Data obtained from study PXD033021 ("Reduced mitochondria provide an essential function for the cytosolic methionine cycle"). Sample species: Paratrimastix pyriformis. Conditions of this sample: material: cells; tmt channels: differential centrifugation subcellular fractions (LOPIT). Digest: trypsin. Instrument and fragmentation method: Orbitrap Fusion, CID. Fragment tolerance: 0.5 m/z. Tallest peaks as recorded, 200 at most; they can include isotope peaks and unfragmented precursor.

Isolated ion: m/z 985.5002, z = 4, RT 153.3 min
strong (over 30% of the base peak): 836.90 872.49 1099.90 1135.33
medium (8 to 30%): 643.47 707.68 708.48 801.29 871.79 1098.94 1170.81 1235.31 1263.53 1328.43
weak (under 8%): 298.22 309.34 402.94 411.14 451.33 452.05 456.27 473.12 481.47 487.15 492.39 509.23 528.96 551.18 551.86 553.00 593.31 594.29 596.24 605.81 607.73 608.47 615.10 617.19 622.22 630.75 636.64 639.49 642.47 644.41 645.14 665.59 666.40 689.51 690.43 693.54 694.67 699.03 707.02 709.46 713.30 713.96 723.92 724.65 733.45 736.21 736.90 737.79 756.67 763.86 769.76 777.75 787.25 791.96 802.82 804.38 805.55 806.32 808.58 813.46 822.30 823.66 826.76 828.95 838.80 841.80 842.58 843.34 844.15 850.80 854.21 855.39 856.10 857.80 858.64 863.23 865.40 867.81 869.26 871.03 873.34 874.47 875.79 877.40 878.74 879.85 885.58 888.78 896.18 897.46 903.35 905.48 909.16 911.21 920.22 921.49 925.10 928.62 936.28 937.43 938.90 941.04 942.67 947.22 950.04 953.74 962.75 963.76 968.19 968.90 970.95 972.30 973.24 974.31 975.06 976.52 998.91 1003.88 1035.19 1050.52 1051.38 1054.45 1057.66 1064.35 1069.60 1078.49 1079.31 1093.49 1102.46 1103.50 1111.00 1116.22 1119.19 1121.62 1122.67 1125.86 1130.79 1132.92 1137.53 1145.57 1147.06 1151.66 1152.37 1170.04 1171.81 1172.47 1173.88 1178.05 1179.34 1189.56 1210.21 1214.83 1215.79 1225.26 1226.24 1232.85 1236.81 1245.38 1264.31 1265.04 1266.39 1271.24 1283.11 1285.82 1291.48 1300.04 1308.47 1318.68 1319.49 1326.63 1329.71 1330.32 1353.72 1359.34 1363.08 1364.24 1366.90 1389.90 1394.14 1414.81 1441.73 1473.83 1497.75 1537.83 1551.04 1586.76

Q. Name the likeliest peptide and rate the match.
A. [TMT6plex]-HLLPNPAELAEGEAAPMPLFVADHAFEFGTQYAR (0.99)

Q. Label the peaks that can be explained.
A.
836.90 b14²⁺
801.29 b13²⁺
871.79 b15²⁺
1098.94 y19²⁺
1263.53 y23²⁺
643.47 b10²⁺
707.68 b11²⁺
593.31 b3
1170.04 y21²⁺
607.73 b9²⁺
487.15 b7²⁺
804.38 b5
594.29 b3 M+1
805.55 b5 M+1

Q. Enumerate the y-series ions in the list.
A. y19, y21 and y23.

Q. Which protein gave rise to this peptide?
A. Uncharacterized protein (PAPYR_2234, A0ABQ8URQ0), residues 211 to 244.

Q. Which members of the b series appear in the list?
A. b3, b5, b7, b9, b10, b11, b13, b14 and b15.